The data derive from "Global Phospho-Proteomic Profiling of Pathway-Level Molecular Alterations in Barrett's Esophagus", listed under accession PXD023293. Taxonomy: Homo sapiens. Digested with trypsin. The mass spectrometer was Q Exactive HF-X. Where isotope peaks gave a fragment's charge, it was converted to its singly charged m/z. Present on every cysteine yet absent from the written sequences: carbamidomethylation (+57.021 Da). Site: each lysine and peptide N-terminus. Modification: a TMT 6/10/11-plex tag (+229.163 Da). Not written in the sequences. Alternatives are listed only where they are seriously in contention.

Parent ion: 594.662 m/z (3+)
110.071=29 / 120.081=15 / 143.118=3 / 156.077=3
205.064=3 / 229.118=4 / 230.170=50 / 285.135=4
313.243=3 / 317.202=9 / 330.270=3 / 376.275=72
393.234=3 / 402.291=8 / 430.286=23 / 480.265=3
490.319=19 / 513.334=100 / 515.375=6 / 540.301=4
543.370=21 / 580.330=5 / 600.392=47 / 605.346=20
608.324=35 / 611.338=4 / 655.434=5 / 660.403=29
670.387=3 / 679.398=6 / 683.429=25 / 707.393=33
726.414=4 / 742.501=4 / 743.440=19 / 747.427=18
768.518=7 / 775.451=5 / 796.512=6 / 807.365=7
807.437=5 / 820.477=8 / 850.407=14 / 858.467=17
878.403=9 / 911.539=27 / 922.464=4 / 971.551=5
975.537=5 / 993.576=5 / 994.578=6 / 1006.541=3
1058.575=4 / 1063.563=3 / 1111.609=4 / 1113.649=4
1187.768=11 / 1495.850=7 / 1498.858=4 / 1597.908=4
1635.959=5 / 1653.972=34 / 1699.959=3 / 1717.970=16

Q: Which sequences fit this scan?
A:
  SIIGM(ox)IDM(ox)FHK	99%

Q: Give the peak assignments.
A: 110.07 [imm. H] | 120.08 [imm. F] | 205.06 [internal GM(ox)] | 229.12 [internal ID] | 230.17 [tag ion] | 285.14 [internal FH] | 317.20 [b1] | 376.28 [y1] | 402.29 [a2] | 430.29 [b2] | 513.33 [y2] | 515.38 [a3] | 543.37 [b3] | 600.39 [b4] | 660.40 [y3] | 683.43 [b5-64] | 743.44 [y4-64] | 747.43 [b5] | 796.51 [b6-64] | 807.44 [y4] | 858.47 [y5-64] | 911.54 [b7-64] | 922.46 [y5] | 971.55 [y6-64] | 975.54 [b7] | 1058.58 [b8-64]

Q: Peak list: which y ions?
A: y1, y2, y3, y4 and y5.